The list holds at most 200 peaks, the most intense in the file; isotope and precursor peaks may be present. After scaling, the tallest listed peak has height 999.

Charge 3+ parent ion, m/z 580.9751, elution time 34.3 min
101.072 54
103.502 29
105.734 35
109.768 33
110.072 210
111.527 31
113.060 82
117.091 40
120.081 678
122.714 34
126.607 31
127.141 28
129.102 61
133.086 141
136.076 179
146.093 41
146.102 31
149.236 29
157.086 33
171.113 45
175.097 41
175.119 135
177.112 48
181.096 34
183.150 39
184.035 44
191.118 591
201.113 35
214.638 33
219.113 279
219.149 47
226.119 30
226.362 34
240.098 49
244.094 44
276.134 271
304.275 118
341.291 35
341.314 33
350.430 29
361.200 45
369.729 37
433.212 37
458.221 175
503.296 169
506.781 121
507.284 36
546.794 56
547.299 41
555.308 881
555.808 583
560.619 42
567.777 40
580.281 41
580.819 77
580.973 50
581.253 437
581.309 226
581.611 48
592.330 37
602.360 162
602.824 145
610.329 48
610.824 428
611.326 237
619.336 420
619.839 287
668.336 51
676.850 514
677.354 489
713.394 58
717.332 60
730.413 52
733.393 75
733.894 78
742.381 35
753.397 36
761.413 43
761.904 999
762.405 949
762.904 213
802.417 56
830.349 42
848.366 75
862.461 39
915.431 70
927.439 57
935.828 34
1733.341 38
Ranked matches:
- AFGLDQPPLPETSGRR (prob. 99%)
Modified residues: none | Molecular formula: C76H121N23O24 | Calculated monoisotopic mass: 1739.8955 Da | Precursor error: +4.6 ppm | Bond coverage: 8 of 15
Labelled peaks: 101.072 -> immonium Q; 120.081 -> immonium F; 171.113 -> GL internal; 175.119 -> y1; 191.118 -> a2; 219.113 -> b2; 226.119 -> QP internal; 244.094 -> DQ internal; 276.134 -> b3; 506.781 -> y9++; 507.284 -> y9++ isotope; 546.794 -> y10-NH3++; 547.299 -> y10-NH3++ isotope; 555.308 -> y10++; 555.808 -> y10++ isotope; 580.973 -> p+++; 610.329 -> y11-H2O++; 610.824 -> y11-NH3++; 611.326 -> y11-NH3++ isotope; 619.336 -> y11++; 619.839 -> y11++ isotope; 668.336 -> y12-NH3++; 676.850 -> y12++; 677.354 -> y12++ isotope; 733.393 -> y13++; 733.894 -> y13++ isotope; 753.397 -> y14-NH3++; 761.904 -> y14++; 762.405 -> y14++ isotope; 762.904 -> y14++ 2nd isotope; 802.417 -> y7

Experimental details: The material is from Homo sapiens. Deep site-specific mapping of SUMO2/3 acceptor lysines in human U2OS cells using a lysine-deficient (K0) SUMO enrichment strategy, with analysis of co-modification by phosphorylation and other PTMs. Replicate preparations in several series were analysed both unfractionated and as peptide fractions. Sample details: strain: U2OS; material: cells; method: Q Exactive HF; fraction: F5. Protein digestion was performed with trypsin. The fragments were produced by HCD.